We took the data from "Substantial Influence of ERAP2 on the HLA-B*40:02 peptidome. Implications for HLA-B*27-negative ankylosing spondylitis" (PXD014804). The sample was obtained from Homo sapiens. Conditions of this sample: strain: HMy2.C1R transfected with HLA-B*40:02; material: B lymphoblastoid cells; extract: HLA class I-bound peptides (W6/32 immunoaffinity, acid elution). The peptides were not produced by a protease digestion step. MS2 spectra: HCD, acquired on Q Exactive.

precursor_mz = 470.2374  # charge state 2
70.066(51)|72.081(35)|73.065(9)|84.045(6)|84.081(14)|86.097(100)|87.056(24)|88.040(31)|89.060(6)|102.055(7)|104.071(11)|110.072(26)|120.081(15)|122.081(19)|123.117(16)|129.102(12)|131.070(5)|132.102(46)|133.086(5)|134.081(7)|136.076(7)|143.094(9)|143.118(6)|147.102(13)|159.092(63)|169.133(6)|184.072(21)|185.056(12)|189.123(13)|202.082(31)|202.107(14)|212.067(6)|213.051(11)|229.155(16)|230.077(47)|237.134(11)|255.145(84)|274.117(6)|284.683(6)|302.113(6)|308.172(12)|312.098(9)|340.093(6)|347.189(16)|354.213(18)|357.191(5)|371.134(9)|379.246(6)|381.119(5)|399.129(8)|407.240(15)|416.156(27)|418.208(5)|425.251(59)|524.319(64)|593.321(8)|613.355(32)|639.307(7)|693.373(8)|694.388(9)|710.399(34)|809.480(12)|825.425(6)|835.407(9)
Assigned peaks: 255.145 = y2, 354.213 = y3, 425.251 = y4, 524.319 = y5, 710.399 = y6, 825.425 = y7, 230.077 = b2, 416.156 = b3, 237.134 = y2-H2O, 407.240 = y4-H2O, 212.067 = b2-H2O, 213.051 = b2-NH3, 399.129 = b3-NH3, 87.056 = a1, 202.082 = a2, 274.117 = int(DW-CO), 302.113 = int(DW), 308.172 = int(AVH), 357.191 = int(WVA), 72.081 = imm(V), 88.040 = imm(D), 110.072 = imm(H), 159.092 = imm(W)
Plausible peptides:
  NDWVAVHV - 99%
Mods: none | Chemical formula: C43H62N12O12 | Precursor neutral mass: 938.460 Da | Order not fixed by the main ion series: H7-V8